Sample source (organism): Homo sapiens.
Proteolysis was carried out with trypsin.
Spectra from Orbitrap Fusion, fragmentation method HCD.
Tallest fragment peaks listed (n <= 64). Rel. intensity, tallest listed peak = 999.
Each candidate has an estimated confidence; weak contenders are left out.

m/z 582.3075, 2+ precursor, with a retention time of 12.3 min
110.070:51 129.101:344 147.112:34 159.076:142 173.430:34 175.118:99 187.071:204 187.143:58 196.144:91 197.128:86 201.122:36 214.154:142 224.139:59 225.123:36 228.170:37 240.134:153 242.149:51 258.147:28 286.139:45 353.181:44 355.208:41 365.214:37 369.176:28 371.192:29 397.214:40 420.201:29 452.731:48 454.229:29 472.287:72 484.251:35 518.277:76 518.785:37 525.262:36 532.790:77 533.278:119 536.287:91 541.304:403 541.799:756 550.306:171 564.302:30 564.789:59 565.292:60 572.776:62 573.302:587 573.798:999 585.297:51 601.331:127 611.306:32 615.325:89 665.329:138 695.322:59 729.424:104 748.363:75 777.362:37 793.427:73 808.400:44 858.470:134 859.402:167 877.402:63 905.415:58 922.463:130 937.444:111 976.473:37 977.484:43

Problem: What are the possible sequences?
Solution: QLEKETLM(ox)R [99%]

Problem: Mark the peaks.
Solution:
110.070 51 n/a
129.101 344 n/a
147.112 34 n/a
159.076 142 n/a
173.430 34 n/a
175.118 99 y1
187.071 204 n/a
187.143 58 n/a
196.144 91 n/a
197.128 86 n/a
201.122 36 n/a
214.154 142 a2
224.139 59 b2-H2O
225.123 36 b2-NH3
228.170 37 n/a
240.134 153 n/a
242.149 51 b2
258.147 28 n/a
286.139 45 n/a
353.181 44 b3-H2O
355.208 41 n/a
365.214 37 y6-CH4SO(2+)
369.176 28 n/a
371.192 29 b3
397.214 40 y6(2+)
420.201 29 n/a
452.731 48 y7-H2O(2+)
454.229 29 n/a
472.287 72 y4-CH4SO
484.251 35 n/a
518.277 76 y8(2+)
518.785 37 n/a
525.262 36 n/a
532.790 77 n/a
533.278 119 n/a
536.287 91 y4
541.304 403 n/a
541.799 756 n/a
550.306 171 precursor-CH4SO(2+)
564.302 30 n/a
564.789 59 n/a
565.292 60 n/a
572.776 62 n/a
573.302 587 precursor-H2O(2+)
573.798 999 precursor-NH3(2+)
585.297 51 n/a
601.331 127 y5-CH4SO
611.306 32 b5-NH3
615.325 89 n/a
665.329 138 y5
695.322 59 n/a
729.424 104 y6-CH4SO
748.363 75 n/a
777.362 37 n/a
793.427 73 y6
808.400 44 n/a
858.470 134 y7-CH4SO
859.402 167 n/a
877.402 63 n/a
905.415 58 n/a
922.463 130 y7
937.444 111 n/a
976.473 37 n/a
977.484 43 n/a

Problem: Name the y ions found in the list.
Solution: y1, y4, y5, y6, y7 and y8.

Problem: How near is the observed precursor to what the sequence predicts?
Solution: Since the calculated m/z is 582.3081, the error works out to -1.0 ppm.

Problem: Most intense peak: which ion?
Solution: m/z 573.798 is assigned as precursor-NH3(2+), that is, the whole peptide after loss of ammonia.